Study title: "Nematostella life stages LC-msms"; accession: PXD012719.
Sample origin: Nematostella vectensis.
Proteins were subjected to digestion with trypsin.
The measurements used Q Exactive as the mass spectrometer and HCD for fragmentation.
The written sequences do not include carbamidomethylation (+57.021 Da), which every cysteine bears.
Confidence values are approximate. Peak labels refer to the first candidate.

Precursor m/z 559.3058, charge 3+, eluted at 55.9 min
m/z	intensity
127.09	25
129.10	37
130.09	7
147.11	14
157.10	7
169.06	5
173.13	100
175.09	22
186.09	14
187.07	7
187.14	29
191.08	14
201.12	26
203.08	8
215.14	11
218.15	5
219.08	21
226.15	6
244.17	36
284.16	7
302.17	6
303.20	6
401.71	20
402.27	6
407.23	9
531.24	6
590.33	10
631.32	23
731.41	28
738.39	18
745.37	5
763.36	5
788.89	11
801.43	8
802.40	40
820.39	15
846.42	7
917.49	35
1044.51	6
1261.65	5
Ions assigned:
147.11: y1 +K
244.17: y2 +P
407.23: y3 +Y
731.41: y6 +PQV
1261.65: y11
631.32: y11^2+
738.39: y13^2+ +TI
201.12: b2 +TV
302.17: b3 +T
129.10: y1-18
130.09: y1-17
226.15: y2-18
284.16: b3-18
173.13: a2
187.07: internal-AD
187.14: internal-TI-28
215.14: internal-TI
Call: TVTITADKDPQVYPK
Conf.: 90%
Modified residues: none
Theoretical neutral mass: 1674.8829 Da
Error: +7.6 ppm
Matched intensity: 55%
Cleavages seen: 7 of 14
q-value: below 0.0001
Source protein: FERM adjacent domain-containing protein (NEMVEDRAFT_v1g171267, A7SJJ2)
Residues: 456-470
Species: Nematostella vectensis
Observed mass: 1674.896 Da
Order taken from the database: T1-V2, T5-D9, P10-V12